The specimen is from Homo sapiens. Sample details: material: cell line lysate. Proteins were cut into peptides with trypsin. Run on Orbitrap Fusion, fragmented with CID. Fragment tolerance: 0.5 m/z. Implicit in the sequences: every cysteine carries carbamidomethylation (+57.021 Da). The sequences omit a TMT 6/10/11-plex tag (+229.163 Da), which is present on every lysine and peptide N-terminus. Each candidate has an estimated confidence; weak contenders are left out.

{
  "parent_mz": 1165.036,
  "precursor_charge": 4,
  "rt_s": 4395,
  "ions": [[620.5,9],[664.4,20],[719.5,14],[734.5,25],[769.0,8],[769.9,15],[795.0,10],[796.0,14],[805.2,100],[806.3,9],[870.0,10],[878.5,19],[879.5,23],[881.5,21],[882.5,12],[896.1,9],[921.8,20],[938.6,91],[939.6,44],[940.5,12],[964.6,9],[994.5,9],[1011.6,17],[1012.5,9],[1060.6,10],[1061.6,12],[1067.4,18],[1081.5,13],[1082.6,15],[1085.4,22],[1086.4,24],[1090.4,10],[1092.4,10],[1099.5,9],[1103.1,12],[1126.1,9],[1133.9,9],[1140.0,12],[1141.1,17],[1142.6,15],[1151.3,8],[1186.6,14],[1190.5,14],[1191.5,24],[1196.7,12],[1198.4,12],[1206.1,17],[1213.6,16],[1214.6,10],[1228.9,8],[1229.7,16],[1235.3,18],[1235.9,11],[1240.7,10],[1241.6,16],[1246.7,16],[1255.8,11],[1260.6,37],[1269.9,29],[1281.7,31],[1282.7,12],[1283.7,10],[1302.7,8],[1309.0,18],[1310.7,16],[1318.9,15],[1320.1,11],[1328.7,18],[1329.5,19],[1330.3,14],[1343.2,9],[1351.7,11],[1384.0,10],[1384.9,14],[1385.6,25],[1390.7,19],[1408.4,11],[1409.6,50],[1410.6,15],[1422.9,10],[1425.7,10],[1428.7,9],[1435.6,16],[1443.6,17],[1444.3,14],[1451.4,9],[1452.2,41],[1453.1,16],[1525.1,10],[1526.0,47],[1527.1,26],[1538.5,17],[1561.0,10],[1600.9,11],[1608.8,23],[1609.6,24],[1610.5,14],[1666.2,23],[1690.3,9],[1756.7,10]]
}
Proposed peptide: ETGFSQDSSLQQAFSDYQMQQMTSNFIDQFGFNDEK [99%]
Share of listed intensity explained: 37% | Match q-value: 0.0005 | Protein: Serine/threonine-protein phosphatase 6 regulatory subunit 3 (PPP6R3, Q5H9R7) | Species: Homo sapiens | Residues whose order the peaks leave open: E1-F4, S5-Q6, S9-L10, F14-S15, D16-M19, M22-I27, Q29-F30, D34-K36
Annotation: y3 (620.5), b4 (664.4), y4 (734.5), b13^2+ (805.2), b6 (879.5), y5 (881.5), y5 isotope (882.5), y6 (938.6), y6 isotope (939.6), b7 (994.5), b8 (1081.5), b19^2+ (1190.5), y8 (1213.6), y8 isotope (1214.6), b10 (1281.7), b10 isotope (1282.7), y9-H2O (1310.7), b21^2+ (1318.9), y9 (1328.7), y9 isotope (1329.5), y21^2+ (1408.4), b11 (1409.6), b11 isotope (1410.6), y24^2+ (1561.0), b13 (1608.8), b13 isotope (1609.6)